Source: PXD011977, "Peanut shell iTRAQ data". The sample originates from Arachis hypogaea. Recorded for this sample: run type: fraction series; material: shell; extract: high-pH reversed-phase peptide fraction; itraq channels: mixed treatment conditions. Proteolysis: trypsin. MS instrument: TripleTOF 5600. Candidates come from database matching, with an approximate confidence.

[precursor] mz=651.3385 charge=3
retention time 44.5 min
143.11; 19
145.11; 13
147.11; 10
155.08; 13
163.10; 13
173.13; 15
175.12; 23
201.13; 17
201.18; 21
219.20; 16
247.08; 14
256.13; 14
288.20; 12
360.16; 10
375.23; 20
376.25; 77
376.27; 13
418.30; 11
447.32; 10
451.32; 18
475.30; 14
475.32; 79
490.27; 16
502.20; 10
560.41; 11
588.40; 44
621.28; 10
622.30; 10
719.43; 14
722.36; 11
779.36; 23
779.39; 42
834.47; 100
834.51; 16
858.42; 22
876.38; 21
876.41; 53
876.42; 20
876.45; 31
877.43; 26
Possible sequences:
* [iTRAQ8plex]-AVLMDLEPGTMDSIR, 65%
* [iTRAQ8plex]-AVLMDLEPGTMDSLR, 35%
Leucine and isoleucine cannot be told apart here.
Observed mass: 1950.994 Da
Annotation, assuming the first: 155.08 (internal PG); 175.12 (y1); 256.13 (internal PGT); 288.20 (y2); 360.16 (internal LMD); 375.23 (y3); 376.25 (b1); 447.32 (a2); 475.32 (b2); 490.27 (y4); 502.20 (internal PGTMD); 560.41 (a3); 588.40 (b3); 722.36 (y6); 834.47 (b5); 858.42 (y8-18); 876.42 (y8)